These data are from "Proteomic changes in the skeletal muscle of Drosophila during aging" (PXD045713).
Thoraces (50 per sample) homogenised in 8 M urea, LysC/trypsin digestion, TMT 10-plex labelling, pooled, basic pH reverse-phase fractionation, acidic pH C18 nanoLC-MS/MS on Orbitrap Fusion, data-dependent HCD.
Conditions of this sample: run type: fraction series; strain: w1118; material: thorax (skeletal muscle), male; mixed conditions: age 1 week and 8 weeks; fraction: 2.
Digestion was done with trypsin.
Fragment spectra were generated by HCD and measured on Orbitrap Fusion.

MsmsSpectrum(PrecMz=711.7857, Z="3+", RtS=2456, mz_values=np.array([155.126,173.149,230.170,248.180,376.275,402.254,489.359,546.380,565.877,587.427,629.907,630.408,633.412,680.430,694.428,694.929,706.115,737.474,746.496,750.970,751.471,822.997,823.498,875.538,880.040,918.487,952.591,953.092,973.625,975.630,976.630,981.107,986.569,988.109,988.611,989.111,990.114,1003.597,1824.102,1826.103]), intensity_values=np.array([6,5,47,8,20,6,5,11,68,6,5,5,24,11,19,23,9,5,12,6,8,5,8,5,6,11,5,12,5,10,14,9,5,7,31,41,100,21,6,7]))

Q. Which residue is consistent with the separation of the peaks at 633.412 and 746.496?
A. Difference 113.084, in line with leucine or isoleucine (L/I) (residue mass 113.084).

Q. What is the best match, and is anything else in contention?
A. [TMT6plex]-K[TMT6plex]K[TMT6plex]ADQEISGLK[TMT6plex] (prob. 99%)

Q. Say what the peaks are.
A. tag ion at 230.170, y1+ at 376.275, y2+ at 489.359, y3+ at 546.380, b4++ at 565.877, b1+ at 587.427, b5++ at 629.907, b5++ isotope at 630.408, y4+ at 633.412, b6++ at 694.428, b6++ isotope at 694.929, parent-NH3+++ at 706.115, y5+ at 746.496, b7++ at 750.970, b7++ isotope at 751.471, b9++ at 822.997, b9++ isotope at 823.498, y6+ at 875.538, y7-NH3+ at 986.569, y7+ at 1003.597